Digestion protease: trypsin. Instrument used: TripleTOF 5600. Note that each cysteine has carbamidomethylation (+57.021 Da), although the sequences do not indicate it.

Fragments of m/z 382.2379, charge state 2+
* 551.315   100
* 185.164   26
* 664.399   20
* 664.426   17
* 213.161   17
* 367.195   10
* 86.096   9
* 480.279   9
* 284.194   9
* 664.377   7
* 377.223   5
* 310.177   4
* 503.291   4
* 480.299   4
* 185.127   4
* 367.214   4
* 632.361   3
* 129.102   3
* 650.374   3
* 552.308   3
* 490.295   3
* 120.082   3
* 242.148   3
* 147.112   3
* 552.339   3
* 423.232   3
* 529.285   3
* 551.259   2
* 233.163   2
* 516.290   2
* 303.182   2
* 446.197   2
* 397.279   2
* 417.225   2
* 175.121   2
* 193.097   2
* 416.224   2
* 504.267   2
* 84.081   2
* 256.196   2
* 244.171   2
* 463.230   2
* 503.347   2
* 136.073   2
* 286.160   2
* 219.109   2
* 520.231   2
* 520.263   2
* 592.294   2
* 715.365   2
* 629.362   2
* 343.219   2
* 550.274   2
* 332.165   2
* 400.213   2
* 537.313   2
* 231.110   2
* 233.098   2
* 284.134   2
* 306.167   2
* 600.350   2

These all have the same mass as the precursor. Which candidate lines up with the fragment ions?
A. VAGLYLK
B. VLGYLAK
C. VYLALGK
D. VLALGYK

D, i.e. VLALGYK.

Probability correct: 99%
Marked peaks:
147.112 → y1
310.177 → y2
367.195 → y3
480.279 → y4
551.315 → y5
664.399 → y6
213.161 → b2
284.194 → b3
397.279 → b4
129.102 → y1-H2O
185.164 → a2
185.127 → internal-LA
242.148 → internal-ALG
84.081 → imm K-NH3
86.096 → imm L/I
136.073 → imm Y